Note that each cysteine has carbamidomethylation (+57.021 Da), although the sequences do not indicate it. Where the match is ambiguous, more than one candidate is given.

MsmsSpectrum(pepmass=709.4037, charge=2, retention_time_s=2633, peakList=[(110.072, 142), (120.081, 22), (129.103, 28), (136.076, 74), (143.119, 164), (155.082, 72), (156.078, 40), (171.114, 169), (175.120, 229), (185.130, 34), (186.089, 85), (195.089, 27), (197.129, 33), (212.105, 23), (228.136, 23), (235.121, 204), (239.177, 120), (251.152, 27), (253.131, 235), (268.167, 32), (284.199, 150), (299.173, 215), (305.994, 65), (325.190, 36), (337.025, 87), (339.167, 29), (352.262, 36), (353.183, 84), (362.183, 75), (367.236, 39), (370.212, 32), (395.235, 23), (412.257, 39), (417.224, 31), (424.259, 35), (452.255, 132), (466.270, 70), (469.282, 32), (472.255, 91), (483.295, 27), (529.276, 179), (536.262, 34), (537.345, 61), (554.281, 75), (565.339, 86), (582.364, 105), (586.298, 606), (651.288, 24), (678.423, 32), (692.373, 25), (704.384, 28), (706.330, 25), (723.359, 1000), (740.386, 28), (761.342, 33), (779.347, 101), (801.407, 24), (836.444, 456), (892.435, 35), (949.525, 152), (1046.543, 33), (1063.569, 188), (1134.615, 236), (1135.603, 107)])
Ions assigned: 723.359: y7 | 586.298: y6 | 836.444: y8 | 1134.615: y11 | 175.120: y1 | 299.173: IAN internal | 1063.569: y10 | 529.276: y5 | 171.114: b2 | 143.119: a2 | 949.525: y9 | 284.199: b3 | 110.072: immonium H | 452.255: b5-17 | 582.364: b6 | 472.255: y4 | 565.339: b6-17 | 186.089: AN internal | 362.183: y7^2+ | 155.082: GP internal | 412.257: IANL internal | 185.130: IA internal | 1046.543: y10-17 | 469.282: b5 | 678.423: b7-17 | 195.089: HG internal | 251.152: LH internal | 706.330: y7-17 | 228.136: NL internal | 212.105: GGP internal
What it could be:
1) AVIANLLHGGPAER (high)
Modified residues: none
Molecular formula: C62H104N20O18
Mass error: +6.4 ppm
Matched intensity: 71%
Bond coverage: 10 of 13
Taxon: Homo sapiens
Neutral mass: 1416.793 Da

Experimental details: Sample organism: Homo sapiens. Fragmentation was done with HCD.